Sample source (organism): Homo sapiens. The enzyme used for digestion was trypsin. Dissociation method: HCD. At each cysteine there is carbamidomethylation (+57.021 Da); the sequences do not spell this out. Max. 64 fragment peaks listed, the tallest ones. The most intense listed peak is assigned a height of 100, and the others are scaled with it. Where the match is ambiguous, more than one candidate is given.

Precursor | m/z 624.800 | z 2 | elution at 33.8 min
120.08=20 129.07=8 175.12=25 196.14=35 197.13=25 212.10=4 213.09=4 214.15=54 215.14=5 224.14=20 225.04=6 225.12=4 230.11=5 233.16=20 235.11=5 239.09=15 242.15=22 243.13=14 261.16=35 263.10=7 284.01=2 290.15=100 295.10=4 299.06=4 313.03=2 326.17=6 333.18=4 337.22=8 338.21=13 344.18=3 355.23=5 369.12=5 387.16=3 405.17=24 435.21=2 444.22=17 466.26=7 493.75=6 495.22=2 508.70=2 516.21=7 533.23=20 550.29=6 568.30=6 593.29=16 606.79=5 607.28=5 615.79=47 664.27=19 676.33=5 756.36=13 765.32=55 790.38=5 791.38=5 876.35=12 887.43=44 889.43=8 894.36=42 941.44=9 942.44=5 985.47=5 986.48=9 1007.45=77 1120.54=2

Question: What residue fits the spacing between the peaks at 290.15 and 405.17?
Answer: Difference 115.02, in line with asparagine (N) with deamidation (residue mass 115.03).

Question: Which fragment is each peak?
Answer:
175.12,y1
290.15,y2
405.17,y3
533.23,y4
664.27,y5
765.32,y6
894.36,y7
1007.45,y8
1120.54,y9
242.15,b2
355.23,b3
387.16,y3-H2O
516.21,y4-NH3
876.35,y7-H2O
495.22,y8-H2O++
224.14,b2-H2O
225.12,b2-NH3
337.22,b3-H2O
338.21,b3-NH3
466.26,b4-H2O
568.30,b5-NH3
941.44,b8-H2O
214.15,a2
615.79,precursor-H2O++
215.14,internal LE-CO
243.13,internal LE
326.17,internal LET-H2O
344.18,internal LET

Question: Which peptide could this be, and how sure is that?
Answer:
1) QILETMQN[Deamidated]DR [99%]

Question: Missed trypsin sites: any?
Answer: No missed cleavages.

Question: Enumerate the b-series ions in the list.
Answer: b2 and b3.